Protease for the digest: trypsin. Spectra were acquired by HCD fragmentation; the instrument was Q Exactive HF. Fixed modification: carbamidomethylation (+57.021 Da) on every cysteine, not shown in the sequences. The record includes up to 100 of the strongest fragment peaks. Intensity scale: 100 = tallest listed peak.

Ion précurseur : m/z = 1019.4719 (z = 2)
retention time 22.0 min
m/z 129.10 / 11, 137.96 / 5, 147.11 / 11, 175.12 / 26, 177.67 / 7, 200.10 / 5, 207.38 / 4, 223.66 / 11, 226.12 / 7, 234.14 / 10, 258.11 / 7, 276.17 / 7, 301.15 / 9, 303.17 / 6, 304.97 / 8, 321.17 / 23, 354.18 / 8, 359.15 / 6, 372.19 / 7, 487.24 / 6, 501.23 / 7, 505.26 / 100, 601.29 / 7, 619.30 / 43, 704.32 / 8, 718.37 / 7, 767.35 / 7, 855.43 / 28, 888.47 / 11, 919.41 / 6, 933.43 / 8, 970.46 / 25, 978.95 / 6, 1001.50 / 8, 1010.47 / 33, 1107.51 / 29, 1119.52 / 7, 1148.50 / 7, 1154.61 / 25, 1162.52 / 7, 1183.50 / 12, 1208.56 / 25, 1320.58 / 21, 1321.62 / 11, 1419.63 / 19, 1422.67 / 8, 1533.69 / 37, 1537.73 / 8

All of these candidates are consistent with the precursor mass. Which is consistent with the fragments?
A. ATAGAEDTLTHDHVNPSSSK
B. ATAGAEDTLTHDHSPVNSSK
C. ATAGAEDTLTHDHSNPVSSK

A, peptide ATAGAEDTLTHDHVNPSSSK. Count the b and y ions that match: 21 for A, 17 for B and 17 for C.

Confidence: 99%
Interpreted peaks: 505.26 y5, 619.30 y6, 1533.69 b15, 1010.47 precursor-H2O++, 1107.51 y10, 855.43 y8, 1208.56 y11, 970.46 y9, 321.17 y3, 1320.58 b13, 1419.63 b14, 1183.50 b12, 147.11 y1, 129.10 y1-H2O, 234.14 y2, 301.15 b4, 933.43 y18++, 1422.67 y13, 1537.73 y14, 354.18 b5-H2O, 601.29 y6-H2O, 501.23 b6, 226.12 b3-H2O, 372.19 b5, 718.37 y7, 767.35 b15++, 258.11 GAE internal, 487.24 y5-H2O, 359.15 PSSS internal, 303.17 y3-H2O, 200.10 AGA internal